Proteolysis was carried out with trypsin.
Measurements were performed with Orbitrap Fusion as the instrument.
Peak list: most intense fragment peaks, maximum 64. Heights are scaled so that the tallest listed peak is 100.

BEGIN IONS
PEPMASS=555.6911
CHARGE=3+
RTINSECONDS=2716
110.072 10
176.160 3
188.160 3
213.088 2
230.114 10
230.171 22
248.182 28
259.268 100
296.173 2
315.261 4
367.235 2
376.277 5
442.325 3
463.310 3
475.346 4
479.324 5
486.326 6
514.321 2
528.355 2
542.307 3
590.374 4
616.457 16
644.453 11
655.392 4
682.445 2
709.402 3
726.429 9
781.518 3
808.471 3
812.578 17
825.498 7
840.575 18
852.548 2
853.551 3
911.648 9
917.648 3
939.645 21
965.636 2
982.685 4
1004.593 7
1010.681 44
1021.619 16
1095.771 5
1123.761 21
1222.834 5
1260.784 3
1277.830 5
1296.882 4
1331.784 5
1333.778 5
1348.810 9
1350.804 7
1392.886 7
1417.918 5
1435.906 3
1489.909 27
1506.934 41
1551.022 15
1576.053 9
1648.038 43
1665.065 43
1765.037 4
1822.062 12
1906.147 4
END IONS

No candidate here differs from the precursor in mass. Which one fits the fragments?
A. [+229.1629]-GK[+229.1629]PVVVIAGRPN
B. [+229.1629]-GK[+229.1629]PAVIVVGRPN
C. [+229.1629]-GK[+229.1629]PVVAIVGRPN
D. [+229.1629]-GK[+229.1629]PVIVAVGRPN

C
Matching the b and y ions to the spectrum gives 8 for A, 6 for B, 12 for C and 8 for D.

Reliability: 99%
Matched peaks: 230.114 y2; 542.307 y5; 655.392 y6; 726.429 y7; 825.498 y8; 1021.619 y10; 644.453 b2; 840.575 b4; 939.645 b5; 1010.681 b6; 1123.761 b7; 1222.834 b8; 213.088 y2-NH3; 709.402 y7-NH3; 808.471 y8-NH3; 1004.593 y10-NH3; 616.457 a2; 812.578 a4; 911.648 a5; 982.685 a6; 1095.771 a7; 1665.065 parent; 367.235 internal PVVA; 230.171 whole tag